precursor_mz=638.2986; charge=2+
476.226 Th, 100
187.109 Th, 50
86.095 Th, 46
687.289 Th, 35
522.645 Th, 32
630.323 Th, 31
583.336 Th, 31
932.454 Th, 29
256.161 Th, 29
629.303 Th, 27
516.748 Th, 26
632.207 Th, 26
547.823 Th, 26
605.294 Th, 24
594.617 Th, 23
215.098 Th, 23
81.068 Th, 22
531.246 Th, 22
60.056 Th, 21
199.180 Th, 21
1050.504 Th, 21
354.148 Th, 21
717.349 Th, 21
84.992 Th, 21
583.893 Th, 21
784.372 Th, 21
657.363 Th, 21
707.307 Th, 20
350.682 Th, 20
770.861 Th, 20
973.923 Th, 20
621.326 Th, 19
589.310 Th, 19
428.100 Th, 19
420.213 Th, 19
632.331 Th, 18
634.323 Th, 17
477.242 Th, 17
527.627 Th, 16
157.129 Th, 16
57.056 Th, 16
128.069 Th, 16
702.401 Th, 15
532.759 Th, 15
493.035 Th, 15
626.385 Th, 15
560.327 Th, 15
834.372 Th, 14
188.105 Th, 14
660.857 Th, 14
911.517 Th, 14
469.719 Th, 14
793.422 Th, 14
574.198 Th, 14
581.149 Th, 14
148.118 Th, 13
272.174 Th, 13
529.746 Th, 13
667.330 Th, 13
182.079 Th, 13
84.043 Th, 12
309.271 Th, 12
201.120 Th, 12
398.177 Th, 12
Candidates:
  DVEDDIIPTCR (secure, 98%)
Mods: none
Elemental formula: C52H86N14O21S
Mass error: +1.1 ppm
Share of listed intensity explained: 29%
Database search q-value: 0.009
Protein match: NADP-dependent oxidoreductase domain-containing protein (L484_022319, W9QJ44)
Protein positions: 190-200
Measured neutral mass: 1274.583 Da
Order not fixed by the main ion series: D1-V2, P8-R11
Peak assignments: 476.226 -> y_4; 589.310 -> y_5; 702.401 -> y_6; 932.454 -> y_8; 531.246 -> y_9(2+); 215.098 -> b_2; 574.198 -> b_5; 687.289 -> b_6; 187.109 -> a_2; 629.303 -> prec-H2O(2+); 84.043 -> imm(E-H2O); 86.095 -> imm(L/I)

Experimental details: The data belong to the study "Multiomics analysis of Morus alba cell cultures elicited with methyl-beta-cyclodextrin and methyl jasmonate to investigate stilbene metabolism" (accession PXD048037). Biological source: Morus alba. Sample conditions: material: suspension culture cells; extract: total protein, phenol extraction, tryptic digest. Proteins were cut into peptides with trypsin. Setup: 6550 iFunnel Q-TOF LC/MS, CID.